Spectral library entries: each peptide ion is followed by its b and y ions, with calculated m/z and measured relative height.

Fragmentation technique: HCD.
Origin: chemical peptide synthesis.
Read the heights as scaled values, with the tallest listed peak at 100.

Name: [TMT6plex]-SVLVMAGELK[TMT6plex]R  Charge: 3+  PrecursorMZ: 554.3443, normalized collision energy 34
175.1190   46 = y1
266.6920   6 = y2++
317.2022   20 = b1
323.2341   58 = y3++
416.2707   33 = b2
451.7847   12 = y6++
517.3049   13 = y7++
529.3547   55 = b3
566.8391   22 = y8++
623.3812   36 = y9++
628.4232   100 = b4
672.9153   34 = y10++
743.9570   69 = b10++
759.4636   30 = b5
830.5007   10 = b6
831.5250   16 = y5
887.5222   9 = b7
902.5621   11 = y6
1016.5648   21 = b8
1033.6025   9 = y7

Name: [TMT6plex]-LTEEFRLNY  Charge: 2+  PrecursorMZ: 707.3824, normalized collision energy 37
182.0812   6 = y1
296.1241   10 = y2
343.2543   42 = b1
409.2082   2 = y3
444.3019   20 = b2
503.2820   41 = b6++
559.8240   7 = b7++
565.3093   6 = y4
573.3445   49 = b3
616.8455   15 = b8++
702.3871   100 = b4
712.3777   52 = y5
841.4203   17 = y6
849.4556   21 = b5
970.4629   10 = y7
1071.5105   32 = y8

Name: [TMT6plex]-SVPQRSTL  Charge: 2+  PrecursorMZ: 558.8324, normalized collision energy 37
132.1019   5 = y1
233.1496   13 = y2
317.2022   39 = b1
320.1816   2 = y3
351.2007   2 = y6++
399.2452   39 = b5++
416.2707   100 = b2
442.7612   10 = b6++
476.2827   5 = y4
493.2850   16 = b7++
604.3413   2 = y5
641.3820   20 = b4
701.3940   38 = y6
800.4625   9 = y7

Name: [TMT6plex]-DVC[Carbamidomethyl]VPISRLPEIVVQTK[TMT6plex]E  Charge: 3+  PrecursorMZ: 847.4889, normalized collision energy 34
148.0604   3 = y1
345.1971   95 = b1
444.2656   35 = b2
505.3183   31 = y2
578.8209   78 = b8++
604.2962   70 = b3
606.3660   41 = y3
635.3630   18 = b9++
636.3741   7 = y9++
683.8893   4 = b10++
692.9161   3 = y10++
703.3646   100 = b4
734.4246   57 = y4
748.4106   57 = b11++
770.9666   6 = y11++
800.4174   4 = b5
804.9527   27 = b12++
814.4827   8 = y12++
833.4930   57 = y5
854.4869   42 = b13++
904.0211   25 = b14++
913.5015   15 = b6
919.5511   64 = y14++
932.5614   25 = y6
968.0504   21 = b15++
969.0853   19 = y15++
1000.5335   5 = b7
1018.5742   7 = b16++
1045.6455   16 = y7
1049.1006   28 = y16++
1098.6348   34 = y17++
1156.6346   18 = b8
1174.6881   4 = y8
1271.7408   37 = y9
1384.8250   10 = y10

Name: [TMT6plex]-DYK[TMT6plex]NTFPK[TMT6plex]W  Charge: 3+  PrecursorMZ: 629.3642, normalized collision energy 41
205.0972   3 = y1
345.1971   40 = b1
433.2628   5 = b3++
490.2843   19 = b4++
508.2605   12 = b2
540.8081   23 = b5++
562.3550   18 = y2
614.3423   25 = b6++
659.4078   100 = y3
662.8687   3 = b7++
689.9160   5 = y7++
771.4477   15 = y8++
806.4763   20 = y4
907.5239   9 = y5
979.5613   10 = b4
1021.5668   10 = y6
1080.6090   9 = b5
1227.6774   8 = b6

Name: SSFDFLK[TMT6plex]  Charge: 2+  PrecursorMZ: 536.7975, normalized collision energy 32
175.0713   14 = b2
322.1397   3 = b3
376.2757   100 = y1
437.1667   12 = b4
489.3598   76 = y2
584.2351   2 = b5
636.4282   42 = y3
751.4551   35 = y4
898.5236   4 = y5

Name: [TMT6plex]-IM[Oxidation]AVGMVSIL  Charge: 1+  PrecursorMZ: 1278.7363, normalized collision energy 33
343.2543   100 = b1
490.2897   50 = b2
561.3268   86 = b3
660.3952   86 = b4
717.4167   61 = b5
848.4572   92 = b6
947.5256   84 = b7
1034.5576   83 = b8
1147.6416   34 = b9

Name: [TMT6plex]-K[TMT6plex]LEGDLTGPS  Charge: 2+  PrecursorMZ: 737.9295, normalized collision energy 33
203.1026   58 = y2
260.1241   24 = y3
361.1718   8 = y4
474.2558   2 = y5
501.3052   100 = b5++
557.8472   33 = b6++
587.4281   6 = b1
608.3711   61 = b7++
636.8818   60 = b8++
685.4082   8 = b9++
700.5121   3 = b2
829.5547   4 = b3
886.5762   2 = b4
1001.6031   16 = b5
1114.6873   10 = b6
1215.7349   9 = b7
1272.7563   10 = b8

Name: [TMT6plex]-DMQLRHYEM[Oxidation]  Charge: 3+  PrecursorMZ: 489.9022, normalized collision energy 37
166.0532   36 = y1
345.1971   22 = b1
437.2443   100 = b5++
476.2376   17 = b2
505.7738   84 = b6++
587.3055   22 = b7++
604.2962   25 = b3
651.8267   21 = b8++
717.3802   14 = b4
873.4814   18 = b5
1010.5403   2 = b6

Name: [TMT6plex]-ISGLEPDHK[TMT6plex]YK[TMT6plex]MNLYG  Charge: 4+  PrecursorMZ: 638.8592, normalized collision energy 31
239.1026   22 = y2
343.2543   31 = b1
430.2863   4 = b2
479.2818   35 = b9+++
487.3078   50 = b3
533.6363   14 = b10+++
537.9742   27 = y9+++
539.7902   19 = b8++
600.3918   84 = b4
608.6675   80 = y11+++
651.6816   3 = y12+++
652.7222   24 = b11+++
696.4024   17 = b12+++
729.4344   100 = b5
734.4167   28 = b13+++
737.3942   14 = y15+++
737.9282   35 = y8++
772.1114   27 = b14+++
806.4577   23 = y9++
863.9712   8 = y10++
912.4976   48 = y11++
941.5141   28 = b7
954.5280   5 = y6
1117.5913   11 = y7

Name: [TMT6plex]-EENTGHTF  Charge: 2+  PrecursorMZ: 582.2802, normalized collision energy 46
166.0863   16 = y1
267.1339   5 = y2
359.2128   42 = b1
449.2168   3 = b6++
488.2554   66 = b2
499.7407   3 = b7++
602.2983   93 = b3
703.3460   61 = b4
760.3675   100 = b5